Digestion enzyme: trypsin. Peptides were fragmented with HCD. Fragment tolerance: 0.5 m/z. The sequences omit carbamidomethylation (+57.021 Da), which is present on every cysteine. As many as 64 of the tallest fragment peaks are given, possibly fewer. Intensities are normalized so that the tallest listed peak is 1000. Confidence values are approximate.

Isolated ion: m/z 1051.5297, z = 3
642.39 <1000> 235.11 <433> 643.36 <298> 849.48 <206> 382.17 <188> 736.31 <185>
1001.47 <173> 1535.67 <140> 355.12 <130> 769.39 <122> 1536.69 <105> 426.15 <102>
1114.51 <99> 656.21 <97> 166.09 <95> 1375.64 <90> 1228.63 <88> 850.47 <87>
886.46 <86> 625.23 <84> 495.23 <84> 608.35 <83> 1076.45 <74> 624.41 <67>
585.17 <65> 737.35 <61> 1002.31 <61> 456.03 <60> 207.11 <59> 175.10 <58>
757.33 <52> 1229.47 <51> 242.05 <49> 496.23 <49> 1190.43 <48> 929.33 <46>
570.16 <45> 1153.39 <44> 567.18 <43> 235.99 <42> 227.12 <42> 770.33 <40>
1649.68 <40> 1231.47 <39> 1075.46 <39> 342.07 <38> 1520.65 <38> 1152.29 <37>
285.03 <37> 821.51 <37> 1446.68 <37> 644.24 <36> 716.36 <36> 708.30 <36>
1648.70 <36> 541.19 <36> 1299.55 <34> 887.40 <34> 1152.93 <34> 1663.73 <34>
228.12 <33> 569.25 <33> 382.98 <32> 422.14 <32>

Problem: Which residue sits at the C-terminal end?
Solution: R = arginine.

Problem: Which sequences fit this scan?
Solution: PHFIIQIPEKDDAICFNIDEDPGTVLR
Confidence in the match: confident, 99%

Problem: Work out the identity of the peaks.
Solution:
y6 642.39
b2 235.11
y6 isotope 643.36
b7 849.48
b3 382.17
b6 736.31
y9 1001.47
y13 1535.67
y13 isotope 1536.69
y10 1114.51
y12 1375.64
y11 1228.63
b7 isotope 850.47
y8 886.46
b4 495.23
b5 608.35
b18++ 1076.45
y6-H2O 624.41
b6 isotope 737.35
y9 isotope 1002.31
a2 207.11
y1 175.10
y7 757.33
y11 isotope 1229.47
y14 isotope 1649.68
b9 1075.46
a7 821.51
y14 1648.70
y8 isotope 887.40
b3 isotope 382.98

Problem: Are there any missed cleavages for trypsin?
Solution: 1 left uncut: after K10.

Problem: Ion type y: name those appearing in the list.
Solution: y1, y6, y7, y8, y9, y10, y11, y12, y13 and y14.